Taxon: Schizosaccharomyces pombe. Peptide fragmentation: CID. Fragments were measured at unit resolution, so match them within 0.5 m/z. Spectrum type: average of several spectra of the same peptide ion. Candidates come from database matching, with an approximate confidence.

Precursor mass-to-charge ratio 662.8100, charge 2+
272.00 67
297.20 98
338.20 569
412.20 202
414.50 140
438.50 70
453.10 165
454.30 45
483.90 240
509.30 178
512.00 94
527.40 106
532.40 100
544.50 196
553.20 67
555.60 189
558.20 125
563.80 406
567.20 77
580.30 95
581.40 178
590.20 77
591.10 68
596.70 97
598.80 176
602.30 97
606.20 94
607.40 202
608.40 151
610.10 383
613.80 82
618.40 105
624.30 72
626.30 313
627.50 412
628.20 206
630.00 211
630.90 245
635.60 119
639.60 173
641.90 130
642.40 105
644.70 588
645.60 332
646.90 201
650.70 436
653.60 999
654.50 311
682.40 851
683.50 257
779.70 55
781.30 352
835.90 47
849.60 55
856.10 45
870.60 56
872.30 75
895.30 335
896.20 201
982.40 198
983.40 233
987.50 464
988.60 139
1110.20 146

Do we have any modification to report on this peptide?
Negative.

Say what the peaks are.
338.20 (y2), 453.10 (y3), 581.40 (y4), 682.40 (y5), 781.30 (y6), 895.30 (y7), 982.40 (y8), 527.40 (y9(2+)), 272.00 (b3), 872.30 (b9), 987.50 (b10), 412.20 (b5-H2O), 626.30 (b7-NH3), 653.60 (parent-H2O(2+)), 454.30 (y3 isotope), 683.50 (y5 isotope), 896.20 (y7 isotope), 988.60 (b10 isotope)

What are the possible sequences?
VDGASNVTQDYR, probability 99%

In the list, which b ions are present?
b3, b9 and b10.